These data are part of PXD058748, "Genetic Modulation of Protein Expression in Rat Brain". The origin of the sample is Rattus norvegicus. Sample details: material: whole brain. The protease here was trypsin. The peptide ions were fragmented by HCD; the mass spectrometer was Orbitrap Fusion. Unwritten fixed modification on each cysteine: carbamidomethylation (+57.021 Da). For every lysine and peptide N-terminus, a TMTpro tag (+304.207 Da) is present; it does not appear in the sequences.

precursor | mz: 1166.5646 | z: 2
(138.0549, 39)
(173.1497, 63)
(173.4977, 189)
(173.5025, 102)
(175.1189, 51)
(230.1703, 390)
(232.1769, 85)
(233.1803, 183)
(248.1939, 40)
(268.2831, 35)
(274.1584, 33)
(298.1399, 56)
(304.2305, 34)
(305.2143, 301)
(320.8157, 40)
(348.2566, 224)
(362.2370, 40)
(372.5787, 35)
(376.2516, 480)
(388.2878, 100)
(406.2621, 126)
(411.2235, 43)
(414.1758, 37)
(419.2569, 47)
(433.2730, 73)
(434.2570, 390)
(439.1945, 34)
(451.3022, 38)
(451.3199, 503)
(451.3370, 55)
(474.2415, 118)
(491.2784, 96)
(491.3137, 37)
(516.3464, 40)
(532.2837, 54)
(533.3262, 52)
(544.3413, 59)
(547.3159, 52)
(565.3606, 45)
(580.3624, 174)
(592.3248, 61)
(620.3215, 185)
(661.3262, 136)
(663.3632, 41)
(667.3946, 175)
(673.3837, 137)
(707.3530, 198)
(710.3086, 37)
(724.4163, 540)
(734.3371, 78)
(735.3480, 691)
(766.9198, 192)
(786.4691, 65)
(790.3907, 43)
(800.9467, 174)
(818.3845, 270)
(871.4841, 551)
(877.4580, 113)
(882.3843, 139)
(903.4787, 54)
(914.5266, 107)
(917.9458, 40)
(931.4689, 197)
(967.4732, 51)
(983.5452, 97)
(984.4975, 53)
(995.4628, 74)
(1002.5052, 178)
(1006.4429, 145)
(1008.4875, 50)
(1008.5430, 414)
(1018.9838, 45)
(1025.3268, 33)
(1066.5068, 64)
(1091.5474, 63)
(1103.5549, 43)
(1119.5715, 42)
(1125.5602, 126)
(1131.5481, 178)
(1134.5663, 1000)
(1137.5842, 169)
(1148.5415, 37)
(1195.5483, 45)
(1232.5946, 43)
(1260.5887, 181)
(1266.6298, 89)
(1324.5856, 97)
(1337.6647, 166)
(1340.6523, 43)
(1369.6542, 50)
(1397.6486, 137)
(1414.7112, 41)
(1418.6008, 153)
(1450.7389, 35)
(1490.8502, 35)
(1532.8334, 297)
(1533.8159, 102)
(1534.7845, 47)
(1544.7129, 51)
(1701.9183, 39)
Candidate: EGEDM(ox)IAEEHFGSEK, almost certain, 99%
Error: -1.7 ppm
Explained intensity: 57%
Cleavages seen: 14 of 14
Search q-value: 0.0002
Taxon: Rattus norvegicus
Order taken from the database: none
Peak annotations:
- cleaved tag, 305.2143
- a1, 406.2621
- internal EHF, 414.1758
- b1, 434.2570
- y1, 451.3199
- b2, 491.2784
- y2, 580.3624
- a3, 592.3248
- b3, 620.3215
- y3, 667.3946
- a4, 707.3530
- y4, 724.4163
- b4, 735.3480
- y11-H2O(2+), 790.3907
- b5-CH4SO, 818.3845
- y5, 871.4841
- b5, 882.3843
- b6-CH4SO, 931.4689
- a6, 967.4732
- b6, 995.4628
- b7-CH4SO, 1002.5052
- y6, 1008.5430
- b7, 1066.5068
- y7-H2O, 1119.5715
- b8-CH4SO, 1131.5481
- precursor-CH4SO(2+), 1134.5663
- y7, 1137.5842
- b8, 1195.5483
- b9-CH4SO, 1260.5887
- y8, 1266.6298
- b9, 1324.5856
- y9, 1337.6647
- b10-CH4SO, 1397.6486
- y10, 1450.7389
- b11-CH4SO, 1544.7129